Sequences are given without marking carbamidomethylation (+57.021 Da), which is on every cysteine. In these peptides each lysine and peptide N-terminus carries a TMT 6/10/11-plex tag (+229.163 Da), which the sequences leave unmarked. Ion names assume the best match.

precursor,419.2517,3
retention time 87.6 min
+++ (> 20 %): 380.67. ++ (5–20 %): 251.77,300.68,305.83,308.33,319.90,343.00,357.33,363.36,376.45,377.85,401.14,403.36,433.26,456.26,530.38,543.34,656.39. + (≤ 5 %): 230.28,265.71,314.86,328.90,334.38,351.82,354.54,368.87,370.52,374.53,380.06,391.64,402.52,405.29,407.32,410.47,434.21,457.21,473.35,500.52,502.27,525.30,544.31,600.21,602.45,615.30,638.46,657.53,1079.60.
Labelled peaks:
y2 +GK	433.26
y3 +S(+79.97)	600.21
y3^2+	300.68
y4^2+ +I	357.33
y5^2+ +S	401.14
b2 +LL	456.26
b3 +S	543.34
b4 +I	656.39
y3-H3PO4	502.27
y3-H3PO4^2+	251.77
y4-H3PO4	615.30
y4-H3PO4^2+	308.33
y5-H3PO4^2+	351.82
b4-H2O	638.46
b4-H2O^2+	319.90
b5-H3PO4^2+	363.36
b5-H2O^2+	403.36
y2 13C	434.21
b2 13C	457.21
b3 13C	544.31
b4 13C	657.53
Candidate peptides:
* LLSIS(+79.97)GK	likely
* LLSLS(+79.97)GK	long shot

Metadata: organism=Homo sapiens. The sample: strain: HEK293T; material: cells; extract: phosphopeptide enrichment (Fe-NTA); fraction: 1. The protease here was trypsin. Measured on Orbitrap Fusion Lumos (CID). Fragment tolerance: 0.5 m/z.